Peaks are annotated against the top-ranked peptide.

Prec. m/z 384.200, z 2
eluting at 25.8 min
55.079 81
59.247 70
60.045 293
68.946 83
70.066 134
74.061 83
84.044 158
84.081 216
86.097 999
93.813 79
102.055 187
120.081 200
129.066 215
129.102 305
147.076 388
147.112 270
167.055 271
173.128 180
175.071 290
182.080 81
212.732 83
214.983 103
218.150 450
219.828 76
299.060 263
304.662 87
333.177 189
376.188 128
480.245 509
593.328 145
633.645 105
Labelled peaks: [(147.112, "y1 +K"), (218.150, "y2 +A"), (333.177, "y3 +D"), (480.245, "y4 +F"), (593.328, "y5 +I"), (175.071, "b2 +SS"), (129.102, "y1-H2O"), (60.045, "a1"), (147.076, "a2"), (376.188, "int IFD"), (84.081, "immonium K-NH3"), (86.097, "immonium L/I"), (120.081, "immonium F")]
Sequences that fit:
1. SSIFDAK	99%
Elemental formula: C34H54N8O12; Intensity explained: 65%; Bonds covered: 5 of 6; Order not fixed by the main ion series: none

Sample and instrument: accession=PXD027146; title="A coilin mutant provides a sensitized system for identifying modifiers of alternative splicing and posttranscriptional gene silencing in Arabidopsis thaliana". Sampled organism(s): Arabidopsis thaliana. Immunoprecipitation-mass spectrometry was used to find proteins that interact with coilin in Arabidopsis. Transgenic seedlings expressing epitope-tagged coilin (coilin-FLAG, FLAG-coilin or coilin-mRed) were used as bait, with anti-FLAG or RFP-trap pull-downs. Sample conditions: strain: Col-0; material: seedlings; time: 2 weeks old. The enzyme used for digestion was trypsin. Data were collected with HCD fragmentation on Q Exactive.